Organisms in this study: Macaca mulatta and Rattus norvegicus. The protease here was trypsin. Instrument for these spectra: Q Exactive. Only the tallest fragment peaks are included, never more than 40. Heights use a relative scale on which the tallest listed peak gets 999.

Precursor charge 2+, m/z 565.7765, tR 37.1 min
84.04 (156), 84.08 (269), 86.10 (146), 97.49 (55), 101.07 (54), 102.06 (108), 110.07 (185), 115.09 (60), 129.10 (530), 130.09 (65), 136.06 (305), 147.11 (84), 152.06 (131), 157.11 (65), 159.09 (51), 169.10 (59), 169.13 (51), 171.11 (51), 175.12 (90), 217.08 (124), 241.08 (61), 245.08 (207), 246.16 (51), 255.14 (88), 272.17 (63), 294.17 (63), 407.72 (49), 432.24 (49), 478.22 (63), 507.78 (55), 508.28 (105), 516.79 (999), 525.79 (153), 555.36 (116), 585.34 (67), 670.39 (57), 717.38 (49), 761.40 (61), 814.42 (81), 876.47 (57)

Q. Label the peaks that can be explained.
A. 86.10 imm. L/I; 110.07 imm. H; 157.11 y(1)-H2O; 175.12 y(1); 255.14 y(2)-NH3; 272.17 y(2); 294.17 b(2); 478.22 b(4)-H3PO4; 516.79 precursor-H3PO4^2+; 555.36 y(5); 670.39 y(6); 761.40 b(7)-H3PO4; 876.47 y(8)-H3PO4

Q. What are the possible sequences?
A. RHS[Phospho]DVALPR
Estimated confidence: almost certain, 99%
Other contenders: nothing close

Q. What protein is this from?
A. Regulating synaptic membrane exocytosis 1 (RIMS1, F6R888, Macaca mulatta), residues 389 to 397.